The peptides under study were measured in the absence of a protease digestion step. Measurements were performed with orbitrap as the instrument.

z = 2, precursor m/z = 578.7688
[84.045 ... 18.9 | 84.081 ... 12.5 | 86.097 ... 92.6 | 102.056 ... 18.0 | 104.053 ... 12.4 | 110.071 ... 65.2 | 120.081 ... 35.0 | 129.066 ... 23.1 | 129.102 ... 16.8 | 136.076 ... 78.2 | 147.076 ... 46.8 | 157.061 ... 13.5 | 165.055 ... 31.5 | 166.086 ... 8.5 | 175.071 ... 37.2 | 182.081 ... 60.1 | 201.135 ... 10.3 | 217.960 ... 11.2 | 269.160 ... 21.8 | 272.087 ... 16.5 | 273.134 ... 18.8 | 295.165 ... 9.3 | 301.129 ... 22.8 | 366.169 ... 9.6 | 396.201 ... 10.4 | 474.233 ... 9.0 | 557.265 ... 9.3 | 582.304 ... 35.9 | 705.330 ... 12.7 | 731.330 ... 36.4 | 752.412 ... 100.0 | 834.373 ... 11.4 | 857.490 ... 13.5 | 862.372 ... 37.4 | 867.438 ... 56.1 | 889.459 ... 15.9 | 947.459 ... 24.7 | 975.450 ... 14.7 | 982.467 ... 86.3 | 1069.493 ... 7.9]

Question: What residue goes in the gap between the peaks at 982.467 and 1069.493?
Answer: Delta = 87.026; match: serine (S) (residue mass 87.032).

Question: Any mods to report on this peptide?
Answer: The answer is no.

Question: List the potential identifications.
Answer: SSDDGIRMLY
Confidence: 99%
Lower-ranked matches: none

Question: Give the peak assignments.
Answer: imm. L/I at 86.10; imm. M at 104.05; imm. Y at 136.08; a2 at 147.08; b2-H2O at 157.06; b2 at 175.07; y1 at 182.08; b3-H2O at 272.09; y2 at 295.17; b7^2 at 366.17; y4 at 582.30; b7 at 731.33; y6 at 752.41; a8 at 834.37; b8 at 862.37; y7 at 867.44; a9 at 947.46; b9 at 975.45; y8 at 982.47; y9 at 1069.49